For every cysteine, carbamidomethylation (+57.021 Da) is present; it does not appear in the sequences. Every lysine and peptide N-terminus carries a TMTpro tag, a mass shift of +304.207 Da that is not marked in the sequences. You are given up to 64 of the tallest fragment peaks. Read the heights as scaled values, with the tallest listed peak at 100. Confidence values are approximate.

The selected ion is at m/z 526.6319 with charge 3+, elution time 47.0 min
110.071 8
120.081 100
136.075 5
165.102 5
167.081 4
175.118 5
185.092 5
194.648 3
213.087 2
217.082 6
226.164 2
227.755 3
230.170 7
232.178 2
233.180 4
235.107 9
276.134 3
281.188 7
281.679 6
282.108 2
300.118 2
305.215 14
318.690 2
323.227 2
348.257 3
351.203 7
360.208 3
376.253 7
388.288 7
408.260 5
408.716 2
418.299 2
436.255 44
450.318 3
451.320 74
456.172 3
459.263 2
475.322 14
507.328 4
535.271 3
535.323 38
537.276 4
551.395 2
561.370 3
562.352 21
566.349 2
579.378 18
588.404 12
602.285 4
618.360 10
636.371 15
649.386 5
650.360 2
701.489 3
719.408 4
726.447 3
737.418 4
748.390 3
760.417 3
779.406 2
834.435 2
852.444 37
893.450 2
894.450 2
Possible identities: {"MVTTDFQK": "almost certain, 99%"}
Modifications: only the fixed ones
Elemental formula: C58[13C]14H118N12[15N]4O20S
Error: -2.6 ppm
Explained intensity: 69%
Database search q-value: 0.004
Taxon: Homo sapiens
Neutral mass: 1576.874 Da
Order taken from the database: none
Annotation: imm. F = 120.081; TD internal = 217.082; y1++ = 226.164; FQ internal = 276.134; y2-NH3++ = 281.679; cleaved tag = 305.215; a1 = 408.260; b1 = 436.255; y1 = 451.320; a2 = 507.328; b2 = 535.323; y2-H2O = 561.370; y2-NH3 = 562.352; y2 = 579.378; b3-H2O = 618.360; b3 = 636.371; b4-H2O = 719.408; y3 = 726.447; b4 = 737.418; b5-H2O = 834.435; b5 = 852.444

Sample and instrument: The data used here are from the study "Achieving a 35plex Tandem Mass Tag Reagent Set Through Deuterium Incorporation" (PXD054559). Derived from Homo sapiens. Experimental condition: material: cells. The protease used was trypsin. The spectra were recorded with HCD fragmentation.